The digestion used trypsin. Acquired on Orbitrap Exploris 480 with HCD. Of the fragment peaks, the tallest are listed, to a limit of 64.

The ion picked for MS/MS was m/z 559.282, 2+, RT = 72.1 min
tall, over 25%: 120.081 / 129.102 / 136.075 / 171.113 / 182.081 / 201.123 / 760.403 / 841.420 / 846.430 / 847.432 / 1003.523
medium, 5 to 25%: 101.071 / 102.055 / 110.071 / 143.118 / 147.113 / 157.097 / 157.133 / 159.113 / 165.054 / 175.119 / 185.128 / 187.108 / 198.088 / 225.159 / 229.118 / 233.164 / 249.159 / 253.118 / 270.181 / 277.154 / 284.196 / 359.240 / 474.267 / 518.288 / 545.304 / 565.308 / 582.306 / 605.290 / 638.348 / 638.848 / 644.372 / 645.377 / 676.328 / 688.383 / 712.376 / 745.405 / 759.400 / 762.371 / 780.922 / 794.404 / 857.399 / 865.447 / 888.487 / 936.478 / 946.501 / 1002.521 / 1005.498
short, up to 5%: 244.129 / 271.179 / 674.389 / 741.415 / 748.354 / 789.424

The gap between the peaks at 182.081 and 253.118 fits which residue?
Delta = 71.037; match: alanine (A) (residue mass 71.037).

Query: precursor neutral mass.
Using (m/z − 1.00728) × 2, the mass is 1116.549 Da.

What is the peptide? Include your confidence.
1. FLKEFEAAY [very high]

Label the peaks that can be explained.
- immonium E, 102.055
- immonium F, 120.081
- immonium Y, 136.075
- y1, 182.081
- a2, 233.164
- y2, 253.118
- b4, 518.288
- b6, 794.404
- b7-H2O, 847.432
- y7, 857.399
- b7, 865.447
- b8, 936.478
Further peaks fit a co-eluting peptide: LGVSDVADAIR, 2+, precursor 558.30. Ions: b2 171.113, y1 175.119, b3 270.181, y3 359.240, y4 474.267, y5 545.304, y6 644.372, y7 759.400, y8 846.430, y10 1002.521